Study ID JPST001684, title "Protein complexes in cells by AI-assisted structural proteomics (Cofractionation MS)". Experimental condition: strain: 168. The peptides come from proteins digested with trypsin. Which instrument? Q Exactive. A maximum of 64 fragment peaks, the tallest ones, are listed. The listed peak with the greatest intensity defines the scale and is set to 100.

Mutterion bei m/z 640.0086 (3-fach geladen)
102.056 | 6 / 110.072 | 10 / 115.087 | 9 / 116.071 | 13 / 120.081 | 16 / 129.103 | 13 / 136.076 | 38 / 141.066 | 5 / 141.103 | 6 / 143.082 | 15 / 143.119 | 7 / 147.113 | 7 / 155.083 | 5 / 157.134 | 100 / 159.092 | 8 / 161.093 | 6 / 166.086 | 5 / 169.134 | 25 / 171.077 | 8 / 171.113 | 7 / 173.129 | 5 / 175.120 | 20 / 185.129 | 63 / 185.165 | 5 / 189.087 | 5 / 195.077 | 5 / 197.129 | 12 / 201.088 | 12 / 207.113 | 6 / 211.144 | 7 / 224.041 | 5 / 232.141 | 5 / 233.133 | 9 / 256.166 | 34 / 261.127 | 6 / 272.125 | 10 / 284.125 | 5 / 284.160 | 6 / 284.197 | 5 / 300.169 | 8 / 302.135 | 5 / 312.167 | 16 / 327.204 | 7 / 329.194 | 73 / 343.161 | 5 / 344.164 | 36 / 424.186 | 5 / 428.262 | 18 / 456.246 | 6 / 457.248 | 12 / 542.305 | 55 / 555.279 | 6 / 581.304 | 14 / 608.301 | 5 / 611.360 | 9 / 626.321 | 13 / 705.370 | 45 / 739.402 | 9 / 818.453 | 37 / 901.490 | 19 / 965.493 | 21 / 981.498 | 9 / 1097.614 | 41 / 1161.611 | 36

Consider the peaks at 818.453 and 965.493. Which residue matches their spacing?
The gap amounts to 147.040; the matching residue is methionine (M) with oxidation at residue mass 147.035.

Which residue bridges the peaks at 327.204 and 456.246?
The difference is 129.042, which corresponds to glutamate (E), residue mass 129.043.

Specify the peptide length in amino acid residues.
The peptide has 18 residues.

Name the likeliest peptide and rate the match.
* AIAAETSLPVM(ox)LYNVPGR - almost certain, 99%

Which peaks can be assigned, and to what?
  175.120 y1 +R
  232.141 y2 +G
  329.194 y3 +P
  428.262 y4 +V
  542.305 y5 +N
  705.370 y6 +Y
  818.453 y7 +L
  965.493 y8 +M(ox)
  1161.611 y10 +PV
  581.304 y10++
  185.129 b2 +AI
  256.166 b3 +A
  327.204 b4 +A
  456.246 b5 +E
  312.167 y3-NH3
  901.490 y8-CH4SO
  1097.614 y10-CH4SO
  626.321 b7-H2O
  739.402 b8-H2O
  157.134 a2
  115.087 internal AA-CO
  143.082 internal AA
  155.083 internal PG
  161.093 internal TS-CO
  169.134 internal PV-CO
  171.077 internal TS-H2O
  189.087 internal TS
  197.129 internal PV
  201.088 internal AE
  211.144 internal LP
  233.133 internal M(ox)L-CO
  261.127 internal M(ox)L
  272.125 internal AAE
  284.125 internal AET-H2O
  302.135 internal AET
  344.164 internal PVM(ox)
  457.248 internal LPVM(ox)
  102.056 imm(E)
  136.076 imm(Y)

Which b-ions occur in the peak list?
b2, b3, b4 and b5.

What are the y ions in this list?
y1, y2, y3, y4, y5, y6, y7, y8 and y10.